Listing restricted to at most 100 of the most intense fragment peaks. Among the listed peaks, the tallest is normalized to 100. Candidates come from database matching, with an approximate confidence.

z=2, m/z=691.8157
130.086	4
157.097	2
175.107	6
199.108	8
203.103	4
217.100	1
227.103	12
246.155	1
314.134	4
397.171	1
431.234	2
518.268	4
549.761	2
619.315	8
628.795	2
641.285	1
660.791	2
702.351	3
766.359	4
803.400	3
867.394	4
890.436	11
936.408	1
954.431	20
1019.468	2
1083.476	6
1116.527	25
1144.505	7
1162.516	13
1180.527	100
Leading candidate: TTPESTM[Oxidation]TSGQAR 99%
Modified residues: oxidation on M7 | Formula: C53H91N17O24S | Calculated monoisotopic mass: 1381.6144 Da | Backbone bonds with an ion: 10 of 12 | Taxon: Homo sapiens | Neutral mass: 1381.617 Da
Peak annotations: a2 (175.107) | internal TP (199.108) | b2 (203.103) | internal PE (227.103) | y2 (246.155) | internal PES (314.134) | y4 (431.234) | y5 (518.268) | y6 (619.315) | y12²⁺ (641.285) | y7-CH4SO (702.351) | y7 (766.359) | y8-CH4SO (803.400) | y8 (867.394) | y9-CH4SO (890.436) | y9-H2O (936.408) | y9 (954.431) | y10-CH4SO (1019.468) | y10 (1083.476) | y11-CH4SO (1116.527) | b12-CH4SO (1144.505) | y11-H2O (1162.516) | y11 (1180.527)

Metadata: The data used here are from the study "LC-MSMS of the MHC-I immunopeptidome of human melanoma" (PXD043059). Taxon: Homo sapiens. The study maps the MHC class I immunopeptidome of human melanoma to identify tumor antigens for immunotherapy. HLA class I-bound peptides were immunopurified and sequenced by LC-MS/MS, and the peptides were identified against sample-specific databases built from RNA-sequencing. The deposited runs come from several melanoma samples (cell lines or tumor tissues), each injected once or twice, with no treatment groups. Recorded for this sample: extract: MHC class I immunoprecipitated peptides. Proteolytic digestion was not part of the sample preparation. Note that the instrument was orbitrap.